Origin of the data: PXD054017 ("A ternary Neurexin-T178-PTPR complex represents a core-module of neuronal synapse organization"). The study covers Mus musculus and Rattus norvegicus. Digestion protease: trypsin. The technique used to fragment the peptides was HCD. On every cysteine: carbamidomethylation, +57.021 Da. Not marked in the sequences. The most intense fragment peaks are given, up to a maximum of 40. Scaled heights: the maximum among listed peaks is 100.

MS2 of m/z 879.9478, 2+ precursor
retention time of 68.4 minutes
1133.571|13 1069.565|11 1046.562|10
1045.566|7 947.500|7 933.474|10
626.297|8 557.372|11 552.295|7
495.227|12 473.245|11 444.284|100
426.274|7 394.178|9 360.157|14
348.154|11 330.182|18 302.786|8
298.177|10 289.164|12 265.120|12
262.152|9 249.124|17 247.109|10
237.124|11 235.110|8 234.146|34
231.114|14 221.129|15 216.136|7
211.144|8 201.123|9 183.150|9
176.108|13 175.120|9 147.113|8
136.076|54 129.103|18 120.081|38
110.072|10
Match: FTYTLGEGM(ox)WLPLSK (almost certain)
PTMs: oxidation on M9 | Share of listed intensity explained: 73% | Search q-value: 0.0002 | Observed mass: 1757.881 Da | Residues whose order the peaks leave open: F1-T2, Y3-L5, G6-E7, G8-W10, P12-L13
Peaks accounted for: 444.28 -> y4; 136.08 -> imm(Y); 120.08 -> imm(F); 234.15 -> y2; 129.10 -> y1-H2O; 249.12 -> b2; 221.13 -> a2; 231.11 -> b2-H2O; 1133.57 -> y10; 265.12 -> int(TY); 495.23 -> b4-H2O; 1069.57 -> y10-CH4SO; 237.12 -> int(TY-CO); 557.37 -> y5; 247.11 -> int(TY-H2O); 298.18 -> int(PLS); 183.15 -> int(LP-CO); 394.18 -> b3-H2O; 201.12 -> int(LS); 147.11 -> y1; 211.14 -> int(LP); 216.14 -> y2-H2O; 947.50 -> y8; 426.27 -> y4-H2O